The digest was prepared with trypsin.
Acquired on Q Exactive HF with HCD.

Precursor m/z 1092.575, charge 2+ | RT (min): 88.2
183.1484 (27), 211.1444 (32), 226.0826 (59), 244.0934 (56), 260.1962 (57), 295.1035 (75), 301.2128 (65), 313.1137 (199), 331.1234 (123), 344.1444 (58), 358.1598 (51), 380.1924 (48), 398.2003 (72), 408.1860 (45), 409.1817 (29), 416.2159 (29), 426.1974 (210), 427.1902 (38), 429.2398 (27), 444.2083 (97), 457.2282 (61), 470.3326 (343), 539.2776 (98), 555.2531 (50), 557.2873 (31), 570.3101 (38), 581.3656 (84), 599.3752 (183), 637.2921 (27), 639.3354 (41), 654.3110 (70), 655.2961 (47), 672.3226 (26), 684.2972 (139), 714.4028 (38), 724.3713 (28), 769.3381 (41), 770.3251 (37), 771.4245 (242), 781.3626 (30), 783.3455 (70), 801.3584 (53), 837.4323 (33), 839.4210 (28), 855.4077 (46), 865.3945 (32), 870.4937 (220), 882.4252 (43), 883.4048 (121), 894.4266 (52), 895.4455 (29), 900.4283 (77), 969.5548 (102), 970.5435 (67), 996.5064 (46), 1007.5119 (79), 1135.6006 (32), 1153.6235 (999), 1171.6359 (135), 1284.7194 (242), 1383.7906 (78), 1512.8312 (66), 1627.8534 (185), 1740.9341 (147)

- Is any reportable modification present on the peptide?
  Yes. Modification(s): oxidation on W10.

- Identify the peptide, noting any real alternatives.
  ENSIIDEVIW[Oxidation]VVGDEPILK
Confidence: fairly high, 90%

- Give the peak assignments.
  - y2, 260.1962
- y4, 470.3326
- y5, 599.3752
- y6, 714.4028
- y7, 771.4245
- y8, 870.4937
- y9, 969.5548
- y10, 1171.6359
- y11, 1284.7194
- y12, 1383.7906
- y13, 1512.8312
- y14, 1627.8534
- y15, 1740.9341
- b2, 244.0934
- b3, 331.1234
- b4, 444.2083
- b5, 557.2873
- b6, 672.3226
- b7, 801.3584
- b8, 900.4283
- y5-H2O, 581.3656
- y10-H2O, 1153.6235
- b2-H2O, 226.0826
- b3-H2O, 313.1137
- b4-H2O, 426.1974
- b5-H2O, 539.2776
- b6-H2O, 654.3110
- b6-NH3, 655.2961
- b7-H2O, 783.3455
- b8-H2O, 882.4252
- b8-NH3, 883.4048
- a4, 416.2159
- int PI-CO, 183.1484
- int PI, 211.1444
- int DEV, 344.1444
- int IDE, 358.1598
- int IDEV, 457.2282